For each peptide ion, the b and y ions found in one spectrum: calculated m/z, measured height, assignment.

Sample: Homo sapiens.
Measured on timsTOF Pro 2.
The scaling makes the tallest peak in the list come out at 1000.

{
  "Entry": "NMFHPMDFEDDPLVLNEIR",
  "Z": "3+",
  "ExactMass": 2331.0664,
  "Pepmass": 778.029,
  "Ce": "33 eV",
  "mz_values": [531.289, 795.324, 644.373, 1022.943, 477.293, 743.441, 690.255, 738.782, 417.246, 844.858, 632.742, 246.091, 1020.407, 758.311, 1264.476, 530.218, 393.159, 901.400, 1379.503, 873.338, 856.525, 953.578, 1068.605],
  "intensity_values": [1000, 684, 599, 580, 548, 481, 473, 426, 364, 346, 319, 295, 282, 274, 269, 258, 245, 199, 189, 183, 173, 117, 53],
  "annotation": ["y4", "b13++", "y5", "b17++", "y8++", "y6", "b11++", "b12++", "y3", "b14++", "b10++", "b2", "b8", "b6", "b10", "b4", "b3", "b15++", "b11", "b7", "y7", "y8", "y9"]
}

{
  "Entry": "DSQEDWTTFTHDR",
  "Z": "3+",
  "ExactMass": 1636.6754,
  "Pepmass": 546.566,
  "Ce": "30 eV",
  "mz_values": [675.321, 427.205, 532.251, 528.253, 654.286, 776.369, 1063.496, 877.416, 589.765, 439.212, 1178.522, 331.125],
  "intensity_values": [1000, 788, 569, 472, 462, 444, 444, 422, 391, 363, 222, 178],
  "annotation": ["y5", "y3", "y8++", "y4", "y10++", "y6", "y8", "y7", "y9++", "y7++", "y9", "b3"]
}

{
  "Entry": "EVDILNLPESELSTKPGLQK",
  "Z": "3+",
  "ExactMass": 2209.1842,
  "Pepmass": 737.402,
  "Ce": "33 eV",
  "mz_values": [820.946, 707.383, 344.145, 457.229, 934.030, 670.425, 570.313, 991.544, 542.330, 658.856, 763.925, 877.488, 1187.663, 797.440, 684.356, 858.504, 388.255, 429.756, 971.588, 1023.536, 1413.758],
  "intensity_values": [1000, 800, 776, 680, 680, 676, 656, 584, 516, 452, 428, 424, 416, 408, 352, 216, 204, 200, 184, 44, 40],
  "annotation": ["y15++", "y13++", "b3", "b4", "y17++", "y6", "b5", "y18++", "y5", "y12++", "y14++", "y16++", "y11", "b7", "b6", "y8", "y3", "y8++", "y9", "b9", "y13"]
}

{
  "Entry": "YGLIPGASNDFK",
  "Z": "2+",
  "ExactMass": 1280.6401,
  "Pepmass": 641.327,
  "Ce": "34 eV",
  "mz_values": [835.394, 334.176, 610.283, 681.320, 738.342, 221.092, 988.473, 1118.584, 447.260],
  "intensity_values": [1000, 917, 474, 409, 326, 308, 203, 200, 43],
  "annotation": ["y8", "b3", "y5", "y6", "y7", "b2", "b10", "y11", "b4"]
}

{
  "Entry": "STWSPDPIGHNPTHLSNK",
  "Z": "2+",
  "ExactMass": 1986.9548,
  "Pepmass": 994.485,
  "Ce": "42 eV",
  "mz_values": [1047.533, 674.278, 462.198, 796.431, 699.378, 598.331, 1314.691],
  "intensity_values": [1000, 649, 625, 558, 500, 457, 322],
  "annotation": ["y9", "b6", "b4", "y7", "y6", "y5", "y12"]
}

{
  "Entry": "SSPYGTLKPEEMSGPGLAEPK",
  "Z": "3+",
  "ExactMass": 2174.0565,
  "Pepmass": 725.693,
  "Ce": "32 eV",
  "mz_values": [735.369, 732.837, 356.205, 384.716, 842.435, 244.166, 1001.004, 711.404, 444.245, 952.477, 966.456, 671.321, 614.351, 834.436, 1464.667, 768.425, 557.329, 986.498, 855.457, 870.945, 1189.573, 1341.635, 791.911],
  "intensity_values": [1000, 884, 858, 795, 773, 751, 693, 676, 622, 604, 582, 462, 418, 418, 418, 396, 360, 355, 320, 311, 307, 284, 160],
  "annotation": ["y14++", "b14++", "y7++", "y8++", "y16++", "y2", "y19++", "y7", "y4", "y18++", "b19++", "y13++", "y6", "b8", "b14", "y8", "y5", "y10", "y9", "y17++", "b11", "y13", "y15++"]
}